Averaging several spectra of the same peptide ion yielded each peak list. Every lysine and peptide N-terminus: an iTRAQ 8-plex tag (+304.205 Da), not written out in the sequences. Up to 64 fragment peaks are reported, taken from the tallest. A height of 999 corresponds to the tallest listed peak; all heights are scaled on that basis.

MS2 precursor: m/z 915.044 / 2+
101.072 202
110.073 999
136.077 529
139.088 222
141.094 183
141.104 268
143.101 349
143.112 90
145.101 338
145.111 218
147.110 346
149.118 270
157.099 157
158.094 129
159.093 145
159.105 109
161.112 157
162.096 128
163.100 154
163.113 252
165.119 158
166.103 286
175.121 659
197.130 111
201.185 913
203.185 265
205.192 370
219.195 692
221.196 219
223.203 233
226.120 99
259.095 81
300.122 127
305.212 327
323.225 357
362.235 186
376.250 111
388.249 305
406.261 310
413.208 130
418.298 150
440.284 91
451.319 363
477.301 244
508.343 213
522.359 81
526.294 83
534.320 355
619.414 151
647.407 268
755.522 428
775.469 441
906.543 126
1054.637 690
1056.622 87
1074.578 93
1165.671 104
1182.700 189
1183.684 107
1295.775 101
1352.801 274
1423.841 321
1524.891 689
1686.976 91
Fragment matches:
175.121: y1
755.522: y7
1054.637: y10
1182.700: y11
1295.775: y12
1352.801: y13
1423.841: y14
406.261: b1
477.301: b2
534.320: b3
647.407: b4
775.469: b5
1074.578: b8
158.094: y1-NH3
1165.671: y11-NH3
619.414: a4
906.543: precursor-NH3(2+)
300.122: int PSD
413.208: int PSDL
526.294: int PSDLI
101.072: immonium Q
305.212: whole tag
1183.684: y11 13C
First choice: TAGLQPSDLIIVAAR
Conf.: very high
Molecular formula: C74[13C]7H141N22[15N]O24; Calculated mass: 1828.0725 Da; Backbone bonds with an ion: 7 of 14; Source protein: Replicative DNA helicase DnaB (dnaB, P0ACB0); Position in protein: 218-232; Taxon: Escherichia coli; Residues whose order the peaks leave open: P6-D8, L9-A14

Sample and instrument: The biological material was derived from Escherichia coli. For these spectra the fragmentation method was HCD.